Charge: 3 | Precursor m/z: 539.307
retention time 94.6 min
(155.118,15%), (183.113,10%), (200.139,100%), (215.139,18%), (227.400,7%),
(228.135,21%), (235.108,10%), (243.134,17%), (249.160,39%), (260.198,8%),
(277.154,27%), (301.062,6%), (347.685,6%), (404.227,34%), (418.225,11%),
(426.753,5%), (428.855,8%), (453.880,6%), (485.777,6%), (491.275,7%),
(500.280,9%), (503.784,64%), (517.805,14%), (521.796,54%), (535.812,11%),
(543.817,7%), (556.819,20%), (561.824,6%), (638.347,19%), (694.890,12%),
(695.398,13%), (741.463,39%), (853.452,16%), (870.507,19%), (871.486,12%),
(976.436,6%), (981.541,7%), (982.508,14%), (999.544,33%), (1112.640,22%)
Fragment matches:
- 260.198: y2 +IK
- 741.463: y6
- 870.507: y7 +E
- 999.544: y8 +E
- 500.280: y8++
- 1112.640: y9 +L
- 556.819: y9++
- 638.347: y10++ +Y
- 694.890: y11++ +L
- 228.135: b2 +NI
- 426.753: y7-H2O++
- 981.541: y8-H2O
- 982.508: y8-NH3
- 491.275: y8-H2O++
- 200.139: a2
- 215.139: internal-LE-CO
- 243.134: internal-LE
- 249.160: internal-LY-CO
- 277.154: internal-LY
Call: NILYLEEPVREIK
Estimated probability: 0.99
Competing matches: nothing close
Modified residues: none; Backbone bonds with an ion: 7 of 12; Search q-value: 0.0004; Protein match: Ribulose-5-phosphate reductase (tarJ, Q8DPI3); Location: 312-324; Protein's organism: Streptococcus pneumoniae

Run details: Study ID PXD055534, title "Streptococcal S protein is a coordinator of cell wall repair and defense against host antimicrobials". Sampled organism(s): Streptococcus pneumoniae D39. Sample details: strain: D39; material: cell lysate; medium: C+Y medium; time: exponential phase (OD600 0.2); extract: GFP-Trap pull-down. Enzyme used for proteolysis: trypsin. Which instrument? Orbitrap Exploris 480.